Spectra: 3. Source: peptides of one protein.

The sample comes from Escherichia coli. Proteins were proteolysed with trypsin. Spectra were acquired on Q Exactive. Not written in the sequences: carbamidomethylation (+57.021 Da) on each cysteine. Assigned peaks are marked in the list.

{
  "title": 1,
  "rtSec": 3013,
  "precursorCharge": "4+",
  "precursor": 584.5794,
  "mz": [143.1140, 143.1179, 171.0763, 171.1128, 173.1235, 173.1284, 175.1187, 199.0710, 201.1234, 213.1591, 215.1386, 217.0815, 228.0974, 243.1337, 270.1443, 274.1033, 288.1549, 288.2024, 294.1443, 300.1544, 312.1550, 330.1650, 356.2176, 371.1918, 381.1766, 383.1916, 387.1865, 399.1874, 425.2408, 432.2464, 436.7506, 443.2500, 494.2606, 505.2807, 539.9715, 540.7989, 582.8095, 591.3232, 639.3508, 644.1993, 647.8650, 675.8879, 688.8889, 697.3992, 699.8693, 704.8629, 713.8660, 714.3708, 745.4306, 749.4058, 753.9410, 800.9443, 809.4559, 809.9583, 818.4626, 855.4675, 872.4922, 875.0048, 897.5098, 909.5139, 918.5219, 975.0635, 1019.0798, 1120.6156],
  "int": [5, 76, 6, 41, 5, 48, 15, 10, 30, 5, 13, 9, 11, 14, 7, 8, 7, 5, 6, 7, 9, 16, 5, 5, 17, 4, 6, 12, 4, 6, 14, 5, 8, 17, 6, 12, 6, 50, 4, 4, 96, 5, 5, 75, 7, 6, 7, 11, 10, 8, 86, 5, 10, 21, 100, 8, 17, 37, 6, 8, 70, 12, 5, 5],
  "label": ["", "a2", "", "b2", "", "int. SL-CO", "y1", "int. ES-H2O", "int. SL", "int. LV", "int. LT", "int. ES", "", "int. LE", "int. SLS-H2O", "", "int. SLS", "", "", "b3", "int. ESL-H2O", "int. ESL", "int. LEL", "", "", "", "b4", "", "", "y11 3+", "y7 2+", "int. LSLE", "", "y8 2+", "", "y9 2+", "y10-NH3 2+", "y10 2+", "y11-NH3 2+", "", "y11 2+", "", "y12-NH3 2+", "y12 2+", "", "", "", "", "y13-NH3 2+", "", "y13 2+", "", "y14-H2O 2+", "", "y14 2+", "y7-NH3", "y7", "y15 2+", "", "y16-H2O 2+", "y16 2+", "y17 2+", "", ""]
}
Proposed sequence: AVESLSLELVLTAHPTEITRR
Assignment confidence: very high, 99%

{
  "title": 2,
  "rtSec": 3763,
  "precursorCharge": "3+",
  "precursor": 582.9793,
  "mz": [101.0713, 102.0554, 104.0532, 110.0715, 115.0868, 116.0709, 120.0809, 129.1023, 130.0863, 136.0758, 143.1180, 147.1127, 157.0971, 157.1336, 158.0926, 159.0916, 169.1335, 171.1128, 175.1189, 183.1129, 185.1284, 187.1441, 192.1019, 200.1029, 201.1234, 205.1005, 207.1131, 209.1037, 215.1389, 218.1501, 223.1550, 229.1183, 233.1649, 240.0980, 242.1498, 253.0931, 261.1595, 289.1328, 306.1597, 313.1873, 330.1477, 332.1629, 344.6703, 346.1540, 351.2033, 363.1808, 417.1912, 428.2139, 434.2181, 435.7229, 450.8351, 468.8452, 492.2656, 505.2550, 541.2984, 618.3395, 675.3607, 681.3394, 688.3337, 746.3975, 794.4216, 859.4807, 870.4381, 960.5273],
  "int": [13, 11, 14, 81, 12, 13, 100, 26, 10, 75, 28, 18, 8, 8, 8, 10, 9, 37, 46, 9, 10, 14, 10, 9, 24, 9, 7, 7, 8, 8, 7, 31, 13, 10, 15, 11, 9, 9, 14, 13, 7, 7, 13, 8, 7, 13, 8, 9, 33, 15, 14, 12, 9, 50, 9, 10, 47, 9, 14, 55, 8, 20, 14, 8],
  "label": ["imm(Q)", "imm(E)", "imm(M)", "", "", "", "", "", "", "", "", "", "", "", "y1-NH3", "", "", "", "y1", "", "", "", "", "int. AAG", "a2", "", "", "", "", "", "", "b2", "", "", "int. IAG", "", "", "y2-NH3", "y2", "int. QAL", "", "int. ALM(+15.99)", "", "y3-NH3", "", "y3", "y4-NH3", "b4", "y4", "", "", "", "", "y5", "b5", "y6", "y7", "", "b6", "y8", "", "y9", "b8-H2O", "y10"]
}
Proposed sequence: VEQALM(+15.99)VTIAGIAAGMR
Assignment confidence: very high, 99%

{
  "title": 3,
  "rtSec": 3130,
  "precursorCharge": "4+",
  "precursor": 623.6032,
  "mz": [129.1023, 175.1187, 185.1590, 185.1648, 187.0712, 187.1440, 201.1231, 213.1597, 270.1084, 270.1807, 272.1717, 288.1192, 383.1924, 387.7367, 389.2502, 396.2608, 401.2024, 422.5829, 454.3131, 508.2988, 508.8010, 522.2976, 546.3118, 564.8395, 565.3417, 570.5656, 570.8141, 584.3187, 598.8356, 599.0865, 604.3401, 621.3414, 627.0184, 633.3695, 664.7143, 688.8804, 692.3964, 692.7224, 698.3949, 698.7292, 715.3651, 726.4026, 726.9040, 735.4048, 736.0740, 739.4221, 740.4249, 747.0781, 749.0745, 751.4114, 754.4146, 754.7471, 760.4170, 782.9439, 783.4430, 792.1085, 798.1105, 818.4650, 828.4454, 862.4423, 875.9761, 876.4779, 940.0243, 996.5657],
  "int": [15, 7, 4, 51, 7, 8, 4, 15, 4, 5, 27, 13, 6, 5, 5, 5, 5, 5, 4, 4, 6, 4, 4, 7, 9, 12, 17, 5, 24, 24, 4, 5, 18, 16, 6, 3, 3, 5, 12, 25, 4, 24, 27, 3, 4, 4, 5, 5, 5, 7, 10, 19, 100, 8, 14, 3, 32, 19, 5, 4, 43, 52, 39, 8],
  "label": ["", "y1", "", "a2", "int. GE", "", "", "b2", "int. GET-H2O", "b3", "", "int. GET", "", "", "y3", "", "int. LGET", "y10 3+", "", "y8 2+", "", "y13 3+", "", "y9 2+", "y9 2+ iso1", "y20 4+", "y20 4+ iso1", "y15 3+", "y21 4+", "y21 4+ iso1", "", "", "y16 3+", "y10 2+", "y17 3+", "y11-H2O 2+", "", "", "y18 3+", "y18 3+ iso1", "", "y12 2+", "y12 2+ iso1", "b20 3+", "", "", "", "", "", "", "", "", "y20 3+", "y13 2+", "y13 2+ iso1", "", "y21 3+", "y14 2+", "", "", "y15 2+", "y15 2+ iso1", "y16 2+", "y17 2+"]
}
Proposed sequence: VLGETIKDALGEHILERVETIR
Assignment confidence: very high, 99%

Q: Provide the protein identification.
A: Phosphoenolpyruvate carboxylase (ppc, Q8X743).

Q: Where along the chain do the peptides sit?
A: VLGETIKDALGEHILERVETIR (18-39), AVESLSLELVLTAHPTEITRR (125-145), VEQALMVTIAGIAAGMR (864-880).

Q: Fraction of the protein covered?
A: 60 of 883 amino acid residues (7%).